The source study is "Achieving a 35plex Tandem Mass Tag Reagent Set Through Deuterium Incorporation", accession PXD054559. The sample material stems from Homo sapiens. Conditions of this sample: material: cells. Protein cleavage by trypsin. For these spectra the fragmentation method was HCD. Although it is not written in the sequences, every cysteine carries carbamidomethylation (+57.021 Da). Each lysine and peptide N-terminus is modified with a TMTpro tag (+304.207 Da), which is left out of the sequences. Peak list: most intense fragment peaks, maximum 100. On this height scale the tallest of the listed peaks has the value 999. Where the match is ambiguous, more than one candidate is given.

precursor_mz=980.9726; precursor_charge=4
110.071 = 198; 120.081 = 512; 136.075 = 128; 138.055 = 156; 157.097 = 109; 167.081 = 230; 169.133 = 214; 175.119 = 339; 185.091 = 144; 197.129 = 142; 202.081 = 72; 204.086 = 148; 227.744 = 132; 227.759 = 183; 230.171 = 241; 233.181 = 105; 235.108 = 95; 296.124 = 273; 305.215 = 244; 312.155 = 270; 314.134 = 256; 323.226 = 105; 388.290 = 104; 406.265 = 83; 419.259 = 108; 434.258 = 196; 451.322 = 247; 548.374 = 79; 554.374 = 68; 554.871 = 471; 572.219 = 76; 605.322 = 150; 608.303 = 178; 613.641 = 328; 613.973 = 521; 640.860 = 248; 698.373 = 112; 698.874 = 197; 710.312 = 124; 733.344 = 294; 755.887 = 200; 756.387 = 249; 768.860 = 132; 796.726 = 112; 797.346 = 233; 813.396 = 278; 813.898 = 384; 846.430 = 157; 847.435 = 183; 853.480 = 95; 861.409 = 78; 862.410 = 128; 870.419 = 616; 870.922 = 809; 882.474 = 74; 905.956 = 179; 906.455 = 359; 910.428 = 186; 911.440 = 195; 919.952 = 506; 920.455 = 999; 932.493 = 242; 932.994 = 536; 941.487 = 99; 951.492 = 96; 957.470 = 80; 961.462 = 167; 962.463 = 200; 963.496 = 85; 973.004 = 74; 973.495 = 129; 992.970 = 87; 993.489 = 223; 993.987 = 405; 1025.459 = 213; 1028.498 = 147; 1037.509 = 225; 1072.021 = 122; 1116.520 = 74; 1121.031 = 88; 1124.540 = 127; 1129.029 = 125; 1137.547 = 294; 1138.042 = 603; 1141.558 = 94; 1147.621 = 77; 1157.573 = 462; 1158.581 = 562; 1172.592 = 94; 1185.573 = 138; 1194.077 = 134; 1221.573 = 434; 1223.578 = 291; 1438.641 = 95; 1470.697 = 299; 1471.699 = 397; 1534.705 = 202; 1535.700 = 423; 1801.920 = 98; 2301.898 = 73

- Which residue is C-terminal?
  It is arginine (R).

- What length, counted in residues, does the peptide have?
  Residues: 30.

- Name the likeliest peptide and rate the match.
  #1 NGEENKDDDNVFSSNLPSEPVDISTAM[+15.9949]SER (0.99)

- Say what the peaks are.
  175.119 y1 | 710.312 y6 | 797.346 y7 | 910.428 y8 | 1025.459 y9 | 1124.540 y10 | 1221.573 y11 | 1534.705 y14 | 419.259 b1 | 605.322 b3 | 640.860 b6^2 | 698.373 b7^2 | 755.887 b8^2 | 813.396 b9^2 | 870.419 b10^2 | 919.952 b11^2 | 993.489 b12^2 | 1137.547 b15^2 | 1194.077 b16^2 | 733.344 y7-CH4SO | 846.430 y8-CH4SO | 961.462 y9-CH4SO | 1157.573 y11-CH4SO | 861.409 b10-H2O^2 | 911.440 b11-NH3^2 | 1028.498 b13-NH3^2 | 1072.021 b14-NH3^2 | 1129.029 b15-NH3^2 | 1185.573 b16-NH3^2 | 296.124 int. PSE-H2O | 312.155 int. PVD | 314.134 int. PSE | 120.081 Imm-F | 305.215 whole tag | 756.387 b8^2 iso1 | 813.898 b9^2 iso1 | 870.922 b10^2 iso1 | 920.455 b11^2 iso1 | 962.463 y9-CH4SO iso1 | 993.987 b12^2 iso1 | 1138.042 b15^2 iso1 | 1158.581 y11-CH4SO iso1

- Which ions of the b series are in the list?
  b1, b3, b6, b7, b8, b9, b10, b11, b12, b15 and b16.

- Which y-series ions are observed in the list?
  y1, y6, y7, y8, y9, y10, y11 and y14.

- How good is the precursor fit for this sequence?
  Using the theoretical m/z of 980.9701, one obtains an error of +2.5 ppm.

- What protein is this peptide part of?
  Protein SON (SON, P18583), residues 2201 to 2230.